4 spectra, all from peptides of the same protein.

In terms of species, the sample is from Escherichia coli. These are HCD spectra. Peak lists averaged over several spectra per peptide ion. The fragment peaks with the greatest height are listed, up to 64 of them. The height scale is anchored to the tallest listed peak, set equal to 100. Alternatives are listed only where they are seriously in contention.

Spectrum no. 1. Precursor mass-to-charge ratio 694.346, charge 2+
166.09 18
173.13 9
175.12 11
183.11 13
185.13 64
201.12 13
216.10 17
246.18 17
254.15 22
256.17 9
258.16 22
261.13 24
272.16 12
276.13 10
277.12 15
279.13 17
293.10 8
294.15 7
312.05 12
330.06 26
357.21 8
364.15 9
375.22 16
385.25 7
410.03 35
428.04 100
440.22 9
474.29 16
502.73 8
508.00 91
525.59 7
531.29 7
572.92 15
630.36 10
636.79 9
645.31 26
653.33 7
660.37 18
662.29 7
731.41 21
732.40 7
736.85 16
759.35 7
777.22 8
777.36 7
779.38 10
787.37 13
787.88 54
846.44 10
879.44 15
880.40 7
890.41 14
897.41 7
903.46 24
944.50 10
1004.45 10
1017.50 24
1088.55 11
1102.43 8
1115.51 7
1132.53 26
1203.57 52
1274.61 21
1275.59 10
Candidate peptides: {"IAADNGDAWVEVK": "99%"}
Matched peaks: 246.18 [y_2+], 375.22 [y_3+], 474.29 [y_4+], 660.37 [y_5+], 731.41 [y_6+], 846.44 [y_7+], 903.46 [y_8+], 1017.50 [y_9+], 1132.53 [y_10+], 1203.57 [y_11+], 1274.61 [y_12+], 185.13 [b_2+], 256.17 [b_3+], 357.21 [y_3-H2O+], 1115.51 [y_10-NH3+], 732.40 [y_6+ isotope], 1275.59 [y_12+ isotope]

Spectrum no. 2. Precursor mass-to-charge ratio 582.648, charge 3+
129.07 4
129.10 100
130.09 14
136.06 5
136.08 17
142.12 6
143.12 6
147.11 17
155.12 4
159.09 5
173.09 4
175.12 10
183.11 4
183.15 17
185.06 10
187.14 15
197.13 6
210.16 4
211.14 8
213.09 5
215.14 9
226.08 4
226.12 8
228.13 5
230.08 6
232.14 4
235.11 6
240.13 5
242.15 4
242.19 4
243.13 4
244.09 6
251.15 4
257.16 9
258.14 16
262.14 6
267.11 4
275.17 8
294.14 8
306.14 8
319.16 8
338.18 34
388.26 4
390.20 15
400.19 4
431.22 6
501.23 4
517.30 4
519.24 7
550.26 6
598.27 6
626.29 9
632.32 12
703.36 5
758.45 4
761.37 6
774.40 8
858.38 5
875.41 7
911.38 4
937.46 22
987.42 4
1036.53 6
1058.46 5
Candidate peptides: {"ITIKASSGLNEDEIQK": "99%"}
Matched peaks: 147.11 [y_1+], 275.17 [y_2+], 388.26 [y_3+], 517.30 [y_4+], 632.32 [y_5+], 761.37 [y_6+], 875.41 [y_7+], 215.14 [b_2+], 758.45 [b_8+], 129.10 [y_1-H2O+], 130.09 [y_1-NH3+], 257.16 [y_2-H2O+], 258.14 [y_2-NH3+], 197.13 [b_2-H2O+], 187.14 [a_2+]

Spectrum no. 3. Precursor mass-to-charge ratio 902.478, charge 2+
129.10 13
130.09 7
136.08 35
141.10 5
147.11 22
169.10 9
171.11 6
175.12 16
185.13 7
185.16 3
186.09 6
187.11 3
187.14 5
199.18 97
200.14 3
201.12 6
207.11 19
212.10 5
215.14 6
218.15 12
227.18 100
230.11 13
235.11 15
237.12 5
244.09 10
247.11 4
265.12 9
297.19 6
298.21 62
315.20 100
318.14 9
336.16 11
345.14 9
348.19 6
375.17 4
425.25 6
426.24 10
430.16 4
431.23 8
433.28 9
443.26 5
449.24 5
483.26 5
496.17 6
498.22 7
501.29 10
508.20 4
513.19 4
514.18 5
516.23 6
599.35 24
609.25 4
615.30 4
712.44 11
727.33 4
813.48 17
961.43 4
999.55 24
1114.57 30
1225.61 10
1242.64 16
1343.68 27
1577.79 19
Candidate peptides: {"IIAYTQDGETLVGQPAK": "99%"}
Matched peaks: 147.11 [y_1+], 218.15 [y_2+], 315.20 [y_3+], 443.26 [y_4+], 599.35 [y_6+], 712.44 [y_7+], 813.48 [y_8+], 999.55 [y_10+], 1114.57 [y_11+], 1242.64 [y_12+], 1343.68 [y_13+], 1577.79 [y_15+], 227.18 [b_2+], 298.21 [b_3+], 129.10 [y_1-H2O+], 130.09 [y_1-NH3+], 200.14 [y_2-H2O+], 201.12 [y_2-NH3+], 297.19 [y_3-H2O+], 425.25 [y_4-H2O+], 426.24 [y_4-NH3+], 483.26 [y_5-NH3+], 1225.61 [y_12-NH3+], 199.18 [a_2+], 141.10 [int(PA-CO)], 169.10 [int(PA)], 185.13 [int(IA)], 186.09 [int(GQ)], 187.14 [int(TL-CO)], 207.11 [int(AY-CO)], 212.10 [int(TQ-H2O)], 215.14 [int(TL)], 230.11 [int(TQ)], 235.11 [int(AY)], 237.12 [int(YT-CO)], 244.09 [int(QD)], 247.11 [int(YT-H2O)], 265.12 [int(YT)], 318.14 [int(AYT-H2O)], 336.16 [int(AYT)], 345.14 [int(TQD)], 348.19 [int(IAY)], 430.16 [int(QDGE)], 449.24 [int(IAYT)], 508.20 [int(YTQD)], 136.08 [immonium Y]

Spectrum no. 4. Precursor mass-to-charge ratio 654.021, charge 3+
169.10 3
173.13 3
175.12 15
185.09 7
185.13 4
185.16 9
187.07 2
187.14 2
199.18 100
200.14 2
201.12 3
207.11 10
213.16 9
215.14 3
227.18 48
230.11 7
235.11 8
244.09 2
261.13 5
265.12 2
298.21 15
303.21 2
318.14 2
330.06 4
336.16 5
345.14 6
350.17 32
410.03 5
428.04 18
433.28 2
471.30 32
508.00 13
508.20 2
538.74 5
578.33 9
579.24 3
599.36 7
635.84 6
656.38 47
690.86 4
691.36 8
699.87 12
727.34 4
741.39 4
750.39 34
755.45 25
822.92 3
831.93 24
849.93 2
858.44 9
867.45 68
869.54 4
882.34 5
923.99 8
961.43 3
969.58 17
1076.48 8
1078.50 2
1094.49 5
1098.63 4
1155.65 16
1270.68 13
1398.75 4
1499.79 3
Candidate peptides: {"IIAYTQDGETLVGQPAKR": "99%"}
Matched peaks: 175.12 [y_1+], 303.21 [y_2+], 471.30 [y_4+], 599.36 [y_5+], 656.38 [y_6+], 755.45 [y_7+], 969.58 [y_9+], 1098.63 [y_10+], 1155.65 [y_11+], 578.33 [y_11++], 1270.68 [y_12+], 635.84 [y_12++], 1398.75 [y_13+], 699.87 [y_13++], 1499.79 [y_14+], 750.39 [y_14++], 831.93 [y_15++], 867.45 [y_16++], 923.99 [y_17++], 227.18 [b_2+], 298.21 [b_3+], 690.86 [y_13-H2O++], 691.36 [y_13-NH3++], 741.39 [y_14-H2O++], 822.92 [y_15-H2O++], 858.44 [y_16-H2O++], 199.18 [a_2+], 169.10 [int(PA)], 185.13 [int(IA)], 185.16 [int(LV-CO)], 187.07 [int(GE)], 187.14 [int(TL-CO)], 200.14 [int(AK)], 207.11 [int(AY-CO)], 213.16 [int(LV)], 215.14 [int(TL)], 230.11 [int(TQ)], 235.11 [int(AY)], 244.09 [int(QD)], 265.12 [int(YT)], 318.14 [int(AYT-H2O)], 336.16 [int(AYT)], 345.14 [int(TQD)], 508.20 [int(YTQD)]

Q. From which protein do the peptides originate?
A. Chaperone protein DnaK (dnaK, P0A6Y8).

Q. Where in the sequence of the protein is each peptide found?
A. IIAYTQDGETLVGQPAK (39-55), IIAYTQDGETLVGQPAKR (39-56), IAADNGDAWVEVK (94-106), ITIKASSGLNEDEIQK (499-514).

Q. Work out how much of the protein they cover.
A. The covered part amounts to 47 of 638 residues (7%).